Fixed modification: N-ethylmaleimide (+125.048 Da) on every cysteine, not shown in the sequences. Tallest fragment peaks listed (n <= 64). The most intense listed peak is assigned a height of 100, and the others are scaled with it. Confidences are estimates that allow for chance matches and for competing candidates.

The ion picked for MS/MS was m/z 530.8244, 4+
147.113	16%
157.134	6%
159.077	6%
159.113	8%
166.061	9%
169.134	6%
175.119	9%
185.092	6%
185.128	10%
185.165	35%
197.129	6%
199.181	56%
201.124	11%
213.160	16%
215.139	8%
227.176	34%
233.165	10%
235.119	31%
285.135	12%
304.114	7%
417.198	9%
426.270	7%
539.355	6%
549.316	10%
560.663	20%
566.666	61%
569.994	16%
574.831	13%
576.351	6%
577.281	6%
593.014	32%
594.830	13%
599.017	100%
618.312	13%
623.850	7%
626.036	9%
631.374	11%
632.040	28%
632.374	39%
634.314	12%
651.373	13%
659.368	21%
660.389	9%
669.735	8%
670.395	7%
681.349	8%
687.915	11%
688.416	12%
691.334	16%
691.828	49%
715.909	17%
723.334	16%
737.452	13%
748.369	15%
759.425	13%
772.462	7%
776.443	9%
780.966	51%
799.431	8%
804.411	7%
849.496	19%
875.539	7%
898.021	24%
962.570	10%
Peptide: ILVPHSVLLALHDRAPQLK (99%)
Bond coverage: 10 of 18
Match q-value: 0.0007
Source protein: Set1/Ash2 histone methyltransferase complex subunit ASH2 (ash2, Q94545)
Species: Drosophila melanogaster
Precursor neutral mass: 2119.268 Da
Order not fixed by the main ion series: A10-L18
Labelled peaks:
y1: 147.113
internal LA-CO: 157.134
internal VP-CO: 169.134
internal LA: 185.128
internal LV-CO: 185.165
internal VP: 197.129
a2: 199.181
internal LV: 213.160
b2: 227.176
internal PH: 235.119
y15+++: 566.666
y10++: 574.831
y16+++: 599.017
y11++: 631.374
y17+++: 632.040
y17+++ iso1: 632.374
y18+++: 669.735
y12++: 687.915
y12++ iso1: 688.416
y13++: 737.452
y14++: 780.966
y15++: 849.496
y16++: 898.021

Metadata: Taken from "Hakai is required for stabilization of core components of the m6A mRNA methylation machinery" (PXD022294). Material from Drosophila melanogaster was analysed. Sample conditions: strain: S2R+; material: cells; silac mix: Hakai knockdown (heavy) vs lacZ control knockdown (light), forward. Digestion enzyme: trypsin. For these measurements the instrument was Q Exactive Plus and fragmentation was done by HCD.